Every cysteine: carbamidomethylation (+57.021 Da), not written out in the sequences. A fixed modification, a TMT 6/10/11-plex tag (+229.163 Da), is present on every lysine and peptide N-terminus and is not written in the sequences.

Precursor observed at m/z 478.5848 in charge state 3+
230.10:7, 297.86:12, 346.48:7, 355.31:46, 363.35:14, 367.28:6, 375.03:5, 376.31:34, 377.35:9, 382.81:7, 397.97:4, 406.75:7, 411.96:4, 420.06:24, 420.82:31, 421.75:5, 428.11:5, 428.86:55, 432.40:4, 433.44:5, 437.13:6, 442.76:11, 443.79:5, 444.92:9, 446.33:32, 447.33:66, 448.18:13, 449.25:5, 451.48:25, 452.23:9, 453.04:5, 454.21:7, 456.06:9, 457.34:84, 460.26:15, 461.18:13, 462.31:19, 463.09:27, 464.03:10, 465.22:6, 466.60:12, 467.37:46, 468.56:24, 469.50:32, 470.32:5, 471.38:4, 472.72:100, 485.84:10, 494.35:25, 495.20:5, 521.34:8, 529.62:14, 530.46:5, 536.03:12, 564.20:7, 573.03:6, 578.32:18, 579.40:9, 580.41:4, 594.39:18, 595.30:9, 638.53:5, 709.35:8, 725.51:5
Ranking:
- HNNNMM(ox)AK, 55%
- HNNNM(ox)MAK, 40%
Positional isomers that this scan does not fully resolve.
Source protein: Cytospin-B (SPECC1, Q5M775)
Species: Homo sapiens
Peak annotations (first sequence):
b4++	355.31
y4++	363.35
b1	367.28
y1	376.31
y1 13C	377.35
y2	447.33
y2 13C	448.18
precursor-H2O+++	472.72
b6++	494.35
b7++	529.62
b3-NH3	578.32
b3-NH3 13C	579.40
y3	594.39
b4	709.35
y4	725.51

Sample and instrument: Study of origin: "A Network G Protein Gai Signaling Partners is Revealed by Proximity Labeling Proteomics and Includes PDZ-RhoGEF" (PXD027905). Origin (species): Homo sapiens. The peptides result from digestion with trypsin. The instrument was Orbitrap Fusion, and the fragmentation method was CID. The fragment scans are low resolution (about ±0.5 m/z).